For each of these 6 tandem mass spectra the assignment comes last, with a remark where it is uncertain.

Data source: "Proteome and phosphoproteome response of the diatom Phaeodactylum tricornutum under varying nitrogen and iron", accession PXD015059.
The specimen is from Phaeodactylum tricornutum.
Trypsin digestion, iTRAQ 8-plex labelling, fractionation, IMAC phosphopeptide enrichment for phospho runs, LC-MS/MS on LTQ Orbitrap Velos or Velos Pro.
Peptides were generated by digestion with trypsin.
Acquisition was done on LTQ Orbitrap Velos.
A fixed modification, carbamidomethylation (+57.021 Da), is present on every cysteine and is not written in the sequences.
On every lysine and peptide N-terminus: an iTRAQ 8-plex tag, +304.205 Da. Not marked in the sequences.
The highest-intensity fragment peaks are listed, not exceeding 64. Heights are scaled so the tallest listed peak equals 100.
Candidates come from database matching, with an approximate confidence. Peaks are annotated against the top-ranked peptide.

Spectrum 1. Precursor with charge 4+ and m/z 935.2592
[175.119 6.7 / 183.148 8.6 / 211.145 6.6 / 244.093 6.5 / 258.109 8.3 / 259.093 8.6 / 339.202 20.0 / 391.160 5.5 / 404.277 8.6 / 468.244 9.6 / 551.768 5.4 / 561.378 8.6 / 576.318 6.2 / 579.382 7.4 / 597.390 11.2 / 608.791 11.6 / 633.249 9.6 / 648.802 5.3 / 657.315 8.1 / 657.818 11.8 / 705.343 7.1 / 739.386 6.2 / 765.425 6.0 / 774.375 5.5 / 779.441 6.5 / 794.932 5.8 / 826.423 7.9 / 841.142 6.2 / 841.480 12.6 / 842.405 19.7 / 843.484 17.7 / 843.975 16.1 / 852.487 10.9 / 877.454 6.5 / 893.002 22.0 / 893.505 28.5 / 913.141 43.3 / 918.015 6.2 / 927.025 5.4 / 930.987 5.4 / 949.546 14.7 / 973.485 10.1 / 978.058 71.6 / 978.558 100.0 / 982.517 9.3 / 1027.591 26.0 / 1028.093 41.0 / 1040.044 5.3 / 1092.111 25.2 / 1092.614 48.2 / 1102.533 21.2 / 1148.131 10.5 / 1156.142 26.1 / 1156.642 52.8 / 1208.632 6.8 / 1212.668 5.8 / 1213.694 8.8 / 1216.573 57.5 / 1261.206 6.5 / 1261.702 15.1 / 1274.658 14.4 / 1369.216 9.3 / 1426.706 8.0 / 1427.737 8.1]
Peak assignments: [(175.12, "y1 +R"), (779.44, "y14(2+)"), (893.00, "y16(2+) +VQ"), (949.55, "y17(2+) +L"), (978.06, "y18(2+) +G"), (1027.59, "y19(2+) +V"), (1092.11, "y20(2+) +E"), (1156.14, "y21(2+) +Q"), (1212.67, "y22(2+) +L"), (1261.21, "y23(2+) +P"), (841.14, "y23(3+)"), (404.28, "b1 +V"), (739.39, "b4 +GDY"), (826.42, "b5 +S"), (973.49, "b6 +F"), (1102.53, "b7 +E"), (1216.57, "b8 +N"), (1426.71, "b10 +PL"), (339.20, "internal-PLQ"), (391.16, "internal-FEN"), (468.24, "internal-PLQE"), (841.48, "y23(3+) M+1"), (893.51, "y16(2+) M+1"), (978.56, "y18(2+) M+1"), (1028.09, "y19(2+) M+1"), (1092.61, "y20(2+) M+1"), (1156.64, "y21(2+) M+1"), (1261.70, "y23(2+) M+1")]
Peptide matches:
  VGDYSFENPLQEVGLVQSLYASLRPPGIVER at M+1 [0.98]

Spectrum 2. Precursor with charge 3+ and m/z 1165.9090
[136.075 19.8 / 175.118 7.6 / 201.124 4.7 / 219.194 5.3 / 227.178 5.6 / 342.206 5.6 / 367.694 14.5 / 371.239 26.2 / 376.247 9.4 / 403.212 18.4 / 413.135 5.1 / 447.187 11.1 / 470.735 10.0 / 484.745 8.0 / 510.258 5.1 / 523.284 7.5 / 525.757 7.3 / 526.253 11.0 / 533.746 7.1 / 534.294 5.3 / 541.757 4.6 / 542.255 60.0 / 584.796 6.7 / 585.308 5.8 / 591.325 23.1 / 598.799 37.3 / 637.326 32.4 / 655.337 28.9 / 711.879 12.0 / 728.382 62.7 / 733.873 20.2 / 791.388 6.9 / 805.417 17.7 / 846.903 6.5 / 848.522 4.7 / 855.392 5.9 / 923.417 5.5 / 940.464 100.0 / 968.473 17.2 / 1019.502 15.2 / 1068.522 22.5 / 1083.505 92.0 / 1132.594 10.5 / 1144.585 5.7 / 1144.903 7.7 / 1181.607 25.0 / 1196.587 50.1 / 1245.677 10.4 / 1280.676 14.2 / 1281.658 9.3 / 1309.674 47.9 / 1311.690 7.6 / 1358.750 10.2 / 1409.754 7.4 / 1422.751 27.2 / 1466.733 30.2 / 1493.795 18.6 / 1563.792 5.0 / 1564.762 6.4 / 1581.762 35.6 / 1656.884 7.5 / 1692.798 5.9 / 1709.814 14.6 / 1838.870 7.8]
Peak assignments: [(175.12, "y1 +R"), (371.24, "y3 +PV"), (534.29, "y4 +Y"), (591.33, "y5 +G"), (728.38, "y6 +H"), (940.46, "y8 +PD"), (470.74, "y8(2+)"), (1068.52, "y9 +Q"), (1181.61, "y10 +L"), (1280.68, "y11 +V"), (1466.73, "y13 +GE"), (733.87, "y13(2+)"), (1581.76, "y14 +N(+0.98)"), (791.39, "y14(2+)"), (1709.81, "y15 +Q"), (1838.87, "y16 +E"), (376.25, "b1 +A"), (523.28, "b2 +M(+15.99)"), (637.33, "b3 +N"), (805.42, "b5 +PA"), (968.47, "b6 +Y"), (1083.51, "b7 +D"), (1196.59, "b8 +I"), (1309.67, "b9 +L"), (1422.75, "b10 +I"), (1493.80, "b11 +A"), (525.76, "y9-H2O(2+)"), (526.25, "y9-NH3(2+)"), (1692.80, "y15-NH3"), (846.90, "y15-NH3(2+)"), (1019.50, "b7-CH4SO"), (1132.59, "b8-CH4SO"), (1245.68, "b9-CH4SO"), (1358.75, "b10-CH4SO"), (447.19, "internal-PAYD"), (136.08, "imm. Y")]
Peptide matches:
  AM(+15.99)NPAYDILIAYEQN(+0.98)GEVLQPDHGYPVR at M+1 [0.90]

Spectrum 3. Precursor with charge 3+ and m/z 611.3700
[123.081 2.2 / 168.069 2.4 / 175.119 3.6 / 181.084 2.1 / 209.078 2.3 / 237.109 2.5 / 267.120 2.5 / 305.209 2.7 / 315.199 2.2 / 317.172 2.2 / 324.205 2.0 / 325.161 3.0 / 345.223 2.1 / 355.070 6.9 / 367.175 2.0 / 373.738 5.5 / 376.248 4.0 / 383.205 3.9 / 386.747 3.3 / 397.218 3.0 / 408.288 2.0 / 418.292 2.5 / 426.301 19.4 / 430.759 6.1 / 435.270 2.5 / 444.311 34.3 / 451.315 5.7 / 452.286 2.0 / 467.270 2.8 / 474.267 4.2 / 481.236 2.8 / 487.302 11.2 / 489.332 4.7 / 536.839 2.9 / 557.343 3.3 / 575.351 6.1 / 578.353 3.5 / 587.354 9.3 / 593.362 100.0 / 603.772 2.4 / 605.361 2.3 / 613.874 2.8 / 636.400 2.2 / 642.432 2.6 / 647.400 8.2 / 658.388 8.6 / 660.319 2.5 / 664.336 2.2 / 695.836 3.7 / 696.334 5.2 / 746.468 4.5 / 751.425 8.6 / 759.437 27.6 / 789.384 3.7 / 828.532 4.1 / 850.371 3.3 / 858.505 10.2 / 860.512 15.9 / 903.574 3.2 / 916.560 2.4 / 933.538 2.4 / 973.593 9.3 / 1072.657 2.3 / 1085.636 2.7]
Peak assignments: [(175.12, "y1 +R"), (345.22, "y3 +AV"), (474.27, "y4 +E"), (587.35, "y5 +L"), (658.39, "y6 +A"), (759.44, "y7 +T"), (858.51, "y8 +V"), (1085.64, "y10 +NL"), (418.29, "b1 +L"), (647.40, "b4 +GTA"), (746.47, "b5 +V"), (860.51, "b6 +N"), (973.59, "b7 +L"), (1072.66, "b8 +V"), (605.36, "precursor-NH3(3+)")]
Peptide matches:
  LGTAVNLVTALEAVR at M+1 [0.99]

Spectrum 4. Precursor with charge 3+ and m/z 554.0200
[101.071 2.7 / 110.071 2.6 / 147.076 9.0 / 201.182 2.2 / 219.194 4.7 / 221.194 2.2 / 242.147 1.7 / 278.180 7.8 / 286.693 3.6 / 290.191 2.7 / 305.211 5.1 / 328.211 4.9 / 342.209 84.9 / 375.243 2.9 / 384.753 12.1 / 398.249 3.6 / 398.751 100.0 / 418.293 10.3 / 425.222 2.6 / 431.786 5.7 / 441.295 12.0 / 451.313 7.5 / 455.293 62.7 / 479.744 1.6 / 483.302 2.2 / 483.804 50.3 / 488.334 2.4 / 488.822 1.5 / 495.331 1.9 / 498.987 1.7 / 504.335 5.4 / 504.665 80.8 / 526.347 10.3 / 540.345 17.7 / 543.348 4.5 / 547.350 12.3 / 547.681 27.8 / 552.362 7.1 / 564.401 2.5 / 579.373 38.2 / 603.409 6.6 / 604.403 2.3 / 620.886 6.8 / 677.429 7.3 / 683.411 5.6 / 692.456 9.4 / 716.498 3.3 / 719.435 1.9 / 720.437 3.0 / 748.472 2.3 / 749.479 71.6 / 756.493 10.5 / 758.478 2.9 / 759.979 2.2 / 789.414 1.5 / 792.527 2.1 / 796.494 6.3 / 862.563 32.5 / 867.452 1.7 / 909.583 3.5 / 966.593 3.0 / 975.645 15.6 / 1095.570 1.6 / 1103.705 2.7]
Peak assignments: [(147.08, "y1 +Q"), (579.37, "y2 +K"), (290.19, "y2(2+)"), (692.46, "y3 +L"), (749.48, "y4 +G"), (375.24, "y4(2+)"), (862.56, "y5 +L"), (431.79, "y5(2+)"), (975.65, "y6 +L"), (1103.71, "y7 +Q"), (620.89, "y8(2+) +H"), (418.29, "b1 +L"), (278.18, "b2(2+) +H"), (683.41, "b3 +Q"), (342.21, "b3(2+)"), (796.49, "b4 +L"), (398.75, "b4(2+)"), (909.58, "b5 +L"), (455.29, "b5(2+)"), (966.59, "b6 +G"), (483.80, "b6(2+)"), (540.35, "b7(2+) +L"), (756.49, "b8(2+) +K"), (547.35, "precursor-H2O(3+)"), (547.68, "precursor-NH3(3+)"), (242.15, "internal-QL"), (603.41, "internal-GLK"), (716.50, "internal-LGLK"), (101.07, "imm. Q"), (110.07, "imm. H"), (305.21, "whole tag")]
Peptide matches:
  LHQLLGLKQ at M+2 [0.99]

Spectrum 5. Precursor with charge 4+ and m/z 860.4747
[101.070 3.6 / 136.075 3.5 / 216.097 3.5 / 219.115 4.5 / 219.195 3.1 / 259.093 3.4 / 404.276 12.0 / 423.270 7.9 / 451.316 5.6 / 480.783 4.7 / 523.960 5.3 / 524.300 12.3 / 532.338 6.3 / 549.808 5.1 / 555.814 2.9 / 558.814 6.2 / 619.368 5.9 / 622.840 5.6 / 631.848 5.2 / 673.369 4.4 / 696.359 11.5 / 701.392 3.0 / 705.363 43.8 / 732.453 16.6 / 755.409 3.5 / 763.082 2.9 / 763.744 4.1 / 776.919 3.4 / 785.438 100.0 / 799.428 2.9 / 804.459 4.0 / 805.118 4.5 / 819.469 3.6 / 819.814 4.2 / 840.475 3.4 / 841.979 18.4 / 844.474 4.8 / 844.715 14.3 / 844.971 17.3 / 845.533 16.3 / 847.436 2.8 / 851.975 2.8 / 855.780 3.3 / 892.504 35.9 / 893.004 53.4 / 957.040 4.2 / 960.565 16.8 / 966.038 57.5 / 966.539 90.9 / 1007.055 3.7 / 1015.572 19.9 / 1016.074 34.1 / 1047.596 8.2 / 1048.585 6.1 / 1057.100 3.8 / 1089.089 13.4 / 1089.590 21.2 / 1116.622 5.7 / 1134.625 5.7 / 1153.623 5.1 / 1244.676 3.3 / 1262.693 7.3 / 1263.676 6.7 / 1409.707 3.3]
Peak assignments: [(701.39, "y13(2+)"), (785.44, "y15(2+) +PA"), (523.96, "y15(3+)"), (841.98, "y16(2+) +I"), (892.50, "y17(2+) +T"), (966.04, "y18(2+) +F"), (1015.57, "y19(2+) +V"), (1089.09, "y20(2+) +M(+15.99)"), (404.28, "b1 +V"), (532.34, "b2 +Q"), (619.37, "b3 +S"), (732.45, "b4 +L"), (845.53, "b5 +L"), (960.57, "b6 +D"), (1047.60, "b7 +S"), (1134.63, "b8 +S"), (1262.69, "b9 +Q"), (1409.71, "b10 +M(+15.99)"), (776.92, "y15-NH3(2+)"), (957.04, "y18-H2O(2+)"), (1007.06, "y19-NH3(2+)"), (1116.62, "b8-H2O"), (1244.68, "b9-H2O"), (216.10, "internal-QS"), (101.07, "imm. Q"), (893.00, "y17(2+) M+1"), (966.54, "y18(2+) M+1"), (1016.07, "y19(2+) M+1"), (1089.59, "y20(2+) M+1")]
Peptide matches:
  VQSLLDSSQM(+15.99)VFTIPAGSITVAQ(+0.98)TQALRR [0.45]
  VQSLLDSSQM(+15.99)VFTIPAGSITVAQTQ(+0.98)ALRR [0.45]
The fragments leave the site open.

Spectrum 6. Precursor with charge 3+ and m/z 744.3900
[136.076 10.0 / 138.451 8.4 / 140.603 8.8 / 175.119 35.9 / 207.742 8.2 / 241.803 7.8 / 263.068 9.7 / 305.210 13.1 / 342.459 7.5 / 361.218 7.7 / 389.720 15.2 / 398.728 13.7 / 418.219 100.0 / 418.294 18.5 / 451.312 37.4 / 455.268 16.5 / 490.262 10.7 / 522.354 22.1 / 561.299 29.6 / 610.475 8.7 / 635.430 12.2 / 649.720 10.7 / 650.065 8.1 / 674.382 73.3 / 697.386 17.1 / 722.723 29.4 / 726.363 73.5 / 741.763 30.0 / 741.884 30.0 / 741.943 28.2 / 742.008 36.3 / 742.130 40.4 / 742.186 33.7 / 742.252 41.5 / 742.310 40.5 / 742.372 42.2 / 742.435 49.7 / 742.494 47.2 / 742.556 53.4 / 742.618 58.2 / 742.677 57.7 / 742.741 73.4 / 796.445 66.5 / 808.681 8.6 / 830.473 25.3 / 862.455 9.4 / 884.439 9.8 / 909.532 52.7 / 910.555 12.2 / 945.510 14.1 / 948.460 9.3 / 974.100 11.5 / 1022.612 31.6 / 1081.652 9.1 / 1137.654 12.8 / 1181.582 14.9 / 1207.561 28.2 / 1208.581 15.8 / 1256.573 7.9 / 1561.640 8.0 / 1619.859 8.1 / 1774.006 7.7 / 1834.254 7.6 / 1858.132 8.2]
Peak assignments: [(175.12, "y1 +R"), (361.22, "y3 +VS"), (490.26, "y4 +E"), (561.30, "y5 +A"), (674.38, "y6 +L"), (830.47, "y8 +GV"), (945.51, "y9 +D"), (1207.56, "y11 +DM(+15.99)"), (697.39, "b3 +YQT"), (796.45, "b4 +V"), (909.53, "b5 +L"), (1022.61, "b6 +L"), (1137.65, "b7 +D"), (136.08, "imm. Y"), (305.21, "whole tag")]
Peptide matches:
  YQTVLLDM(+15.99)DGVLAEVSR at M+2 [0.99]